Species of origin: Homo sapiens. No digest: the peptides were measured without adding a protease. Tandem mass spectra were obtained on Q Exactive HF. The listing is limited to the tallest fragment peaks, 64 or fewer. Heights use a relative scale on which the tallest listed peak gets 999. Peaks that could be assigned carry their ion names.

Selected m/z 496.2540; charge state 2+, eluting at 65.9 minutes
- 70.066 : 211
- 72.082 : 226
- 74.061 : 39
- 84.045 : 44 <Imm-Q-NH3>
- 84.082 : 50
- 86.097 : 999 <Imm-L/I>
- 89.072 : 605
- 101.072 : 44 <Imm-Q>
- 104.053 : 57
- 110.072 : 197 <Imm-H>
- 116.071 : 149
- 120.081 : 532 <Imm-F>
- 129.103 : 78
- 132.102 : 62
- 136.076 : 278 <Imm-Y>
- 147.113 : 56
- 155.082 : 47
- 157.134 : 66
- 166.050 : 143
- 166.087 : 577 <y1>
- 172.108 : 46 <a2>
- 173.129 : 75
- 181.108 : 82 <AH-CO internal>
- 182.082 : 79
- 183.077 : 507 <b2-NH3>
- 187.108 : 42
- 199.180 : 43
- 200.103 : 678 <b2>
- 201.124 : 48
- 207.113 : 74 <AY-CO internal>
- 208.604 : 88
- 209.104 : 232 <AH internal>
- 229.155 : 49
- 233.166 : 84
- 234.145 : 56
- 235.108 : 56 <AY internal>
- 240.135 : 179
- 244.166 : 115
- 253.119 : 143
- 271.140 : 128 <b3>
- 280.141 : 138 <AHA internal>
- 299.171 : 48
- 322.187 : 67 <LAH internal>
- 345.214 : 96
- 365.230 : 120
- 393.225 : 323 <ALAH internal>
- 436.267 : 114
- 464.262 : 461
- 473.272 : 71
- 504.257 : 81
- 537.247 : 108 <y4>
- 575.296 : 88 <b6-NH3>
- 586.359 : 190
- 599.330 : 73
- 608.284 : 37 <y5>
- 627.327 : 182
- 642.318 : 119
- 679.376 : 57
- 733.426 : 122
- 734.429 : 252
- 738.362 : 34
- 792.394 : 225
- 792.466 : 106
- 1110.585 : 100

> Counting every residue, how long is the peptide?
The peptide is 9 residues long.

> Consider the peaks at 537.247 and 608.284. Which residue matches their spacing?
Observed difference: 71.037. Matching residue: alanine (A). Residue mass: 71.037.

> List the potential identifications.
AQALAHAYF
Posterior probability: 99%

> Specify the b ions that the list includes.
b2 and b3.

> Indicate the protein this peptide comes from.
Mitogen-activated protein kinase 14 (MAPK14, Q16539), residues 300 to 308.

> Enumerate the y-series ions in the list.
y1, y4 and y5.

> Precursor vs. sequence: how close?
m/z (calc) = 496.2534; error = +1.1 ppm.